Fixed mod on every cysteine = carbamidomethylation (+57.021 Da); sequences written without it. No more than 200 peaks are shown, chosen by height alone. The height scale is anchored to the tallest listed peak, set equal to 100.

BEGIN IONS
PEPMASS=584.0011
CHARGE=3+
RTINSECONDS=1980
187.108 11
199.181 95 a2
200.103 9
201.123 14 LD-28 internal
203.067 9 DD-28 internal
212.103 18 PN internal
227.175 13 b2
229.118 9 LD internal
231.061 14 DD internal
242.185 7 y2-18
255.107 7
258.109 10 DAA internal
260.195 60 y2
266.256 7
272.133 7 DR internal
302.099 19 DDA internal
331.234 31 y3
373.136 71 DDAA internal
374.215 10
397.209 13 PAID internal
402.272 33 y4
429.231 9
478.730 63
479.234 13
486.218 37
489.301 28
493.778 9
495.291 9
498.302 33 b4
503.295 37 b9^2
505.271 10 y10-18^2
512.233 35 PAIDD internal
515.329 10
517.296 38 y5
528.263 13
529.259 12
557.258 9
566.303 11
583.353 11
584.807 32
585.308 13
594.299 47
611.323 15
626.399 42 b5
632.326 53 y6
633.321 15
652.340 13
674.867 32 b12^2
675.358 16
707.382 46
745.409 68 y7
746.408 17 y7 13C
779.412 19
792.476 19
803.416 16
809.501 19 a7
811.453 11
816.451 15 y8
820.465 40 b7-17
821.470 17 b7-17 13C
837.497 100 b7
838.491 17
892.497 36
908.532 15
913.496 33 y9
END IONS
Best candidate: LLDRKPNPAIDDAALK
ID confidence: 99%
Mods: none
Elemental formula: C77H132N22O24
Share of listed intensity explained: 62%
Bonds covered: 11 of 15
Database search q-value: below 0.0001
Source protein: Uncharacterized protein (LMXM_14_1430, E9APZ1)
Location: 1040-1055
Species: Leishmania mexicana

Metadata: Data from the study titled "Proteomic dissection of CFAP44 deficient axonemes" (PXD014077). This one is from Leishmania mexicana MHOM/GT/2001/U1103. The study asks how loss of the axonemal protein CFAP44 changes the protein composition of the Leishmania mexicana flagellar axoneme. Flagellar skeletons were purified from CFAP44 knockout promastigotes and the parental Cas9 T7 line and compared by label-free quantitative proteomics. Experimental condition: strain: MHOM/GT/2001/U1103 Cas9 T7; material: flagellar skeletons (axonemes) of promastigotes; genotype: parental (Cas9 T7); extract: detergent- and salt-insoluble flagellar skeleton fraction. Protease for the digest: trypsin. Fragmentation by HCD; spectra measured on Q Exactive.